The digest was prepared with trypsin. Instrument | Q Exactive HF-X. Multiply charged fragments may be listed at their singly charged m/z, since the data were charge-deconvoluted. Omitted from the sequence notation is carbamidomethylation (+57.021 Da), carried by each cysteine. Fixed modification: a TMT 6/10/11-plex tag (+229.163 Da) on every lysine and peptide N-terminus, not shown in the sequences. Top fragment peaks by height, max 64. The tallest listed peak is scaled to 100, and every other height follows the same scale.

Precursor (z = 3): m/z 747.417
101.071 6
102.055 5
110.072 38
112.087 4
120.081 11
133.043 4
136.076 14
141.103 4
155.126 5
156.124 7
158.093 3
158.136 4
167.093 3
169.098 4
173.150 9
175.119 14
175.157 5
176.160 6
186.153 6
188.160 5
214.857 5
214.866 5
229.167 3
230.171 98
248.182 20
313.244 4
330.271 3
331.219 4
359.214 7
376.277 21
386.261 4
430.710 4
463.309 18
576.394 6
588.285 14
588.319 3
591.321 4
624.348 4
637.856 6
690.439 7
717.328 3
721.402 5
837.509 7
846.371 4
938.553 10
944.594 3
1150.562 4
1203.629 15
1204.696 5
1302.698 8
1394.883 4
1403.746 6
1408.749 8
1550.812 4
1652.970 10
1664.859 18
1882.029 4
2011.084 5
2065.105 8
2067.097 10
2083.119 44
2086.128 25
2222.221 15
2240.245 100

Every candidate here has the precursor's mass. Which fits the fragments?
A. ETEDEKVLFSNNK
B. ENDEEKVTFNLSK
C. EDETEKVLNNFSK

B - ENDEEKVTFNLSK. Matched b and y ions per candidate: 3 for A, 18 for B and 4 for C.

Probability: 0.99
Interpreted peaks: 376.28 [y1], 463.31 [y2], 576.39 [y3], 690.44 [y4], 837.51 [y5], 938.55 [y6], 1394.88 [y8], 1652.97 [y10], 1882.03 [y12], 359.21 [b1], 588.29 [b3], 717.33 [b4], 846.37 [b5], 1203.63 [b6], 1302.70 [b7], 1403.75 [b8], 1550.81 [b9], 1664.86 [b10], 331.22 [a1], 2240.25 [precursor], 102.06 [immonium E], 120.08 [immonium F], 230.17 [cleaved tag]